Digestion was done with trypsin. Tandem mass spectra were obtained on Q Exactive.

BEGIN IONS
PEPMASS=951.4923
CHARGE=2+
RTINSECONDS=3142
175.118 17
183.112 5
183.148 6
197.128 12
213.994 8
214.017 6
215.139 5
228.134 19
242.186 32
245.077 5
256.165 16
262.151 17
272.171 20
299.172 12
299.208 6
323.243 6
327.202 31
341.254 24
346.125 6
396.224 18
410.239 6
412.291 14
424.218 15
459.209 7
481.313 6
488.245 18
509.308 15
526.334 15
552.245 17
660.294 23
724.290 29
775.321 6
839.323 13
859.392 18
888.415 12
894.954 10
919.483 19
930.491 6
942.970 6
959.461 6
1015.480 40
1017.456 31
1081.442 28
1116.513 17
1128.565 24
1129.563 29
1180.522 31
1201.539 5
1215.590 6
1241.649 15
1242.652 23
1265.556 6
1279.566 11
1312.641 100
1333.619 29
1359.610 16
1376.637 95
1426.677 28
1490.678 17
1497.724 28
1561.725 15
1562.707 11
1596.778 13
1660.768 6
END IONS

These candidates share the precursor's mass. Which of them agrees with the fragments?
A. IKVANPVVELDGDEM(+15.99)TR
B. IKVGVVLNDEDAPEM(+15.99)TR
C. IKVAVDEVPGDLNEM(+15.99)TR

Pick A, IKVANPVVELDGDEM(+15.99)TR. Matches among the b and y ions: 16 for A, 7 for B and 9 for C.

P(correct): 0.90
Interpreted peaks:
175.118  y1
552.245  y4
724.290  y6
839.323  y7
1081.442  y9
1180.522  y10
1279.566  y11
1376.637  y12
1490.678  y13
1561.725  y14
1660.768  y15
894.954  y16 2+
242.186  b2
341.254  b3
412.291  b4
526.334  b5
488.245  y4-CH4SO
660.294  y6-CH4SO
775.321  y7-CH4SO
1116.513  y10-CH4SO
1215.590  y11-CH4SO
1312.641  y12-CH4SO
1359.610  y12-NH3
1426.677  y13-CH4SO
1497.724  y14-CH4SO
1596.778  y15-CH4SO
323.243  b3-H2O
509.308  b5-NH3
919.483  precursor-CH4SO 2+
942.970  precursor-NH3 2+
299.208  KVA internal
410.239  NPVV internal